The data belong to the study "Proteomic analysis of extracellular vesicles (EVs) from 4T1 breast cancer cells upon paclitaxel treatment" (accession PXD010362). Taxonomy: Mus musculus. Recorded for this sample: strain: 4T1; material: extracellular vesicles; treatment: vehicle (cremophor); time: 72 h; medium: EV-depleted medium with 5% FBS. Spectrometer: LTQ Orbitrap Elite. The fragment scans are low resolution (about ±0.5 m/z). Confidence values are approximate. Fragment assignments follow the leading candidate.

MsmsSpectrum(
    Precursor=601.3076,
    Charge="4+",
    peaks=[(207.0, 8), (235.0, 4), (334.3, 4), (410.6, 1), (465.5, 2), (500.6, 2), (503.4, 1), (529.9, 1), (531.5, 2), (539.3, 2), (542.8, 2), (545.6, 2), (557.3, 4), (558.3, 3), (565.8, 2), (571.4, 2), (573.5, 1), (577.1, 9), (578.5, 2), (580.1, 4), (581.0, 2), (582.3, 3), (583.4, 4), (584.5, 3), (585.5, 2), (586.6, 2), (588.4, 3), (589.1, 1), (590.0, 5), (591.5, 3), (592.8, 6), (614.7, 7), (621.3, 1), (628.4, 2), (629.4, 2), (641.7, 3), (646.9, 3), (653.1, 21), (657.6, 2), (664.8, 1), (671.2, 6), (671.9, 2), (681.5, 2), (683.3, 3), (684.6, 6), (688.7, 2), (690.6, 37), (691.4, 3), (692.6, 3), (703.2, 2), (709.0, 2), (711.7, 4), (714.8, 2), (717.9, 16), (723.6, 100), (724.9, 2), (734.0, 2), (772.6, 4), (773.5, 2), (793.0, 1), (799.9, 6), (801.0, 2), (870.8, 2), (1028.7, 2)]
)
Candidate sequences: unknown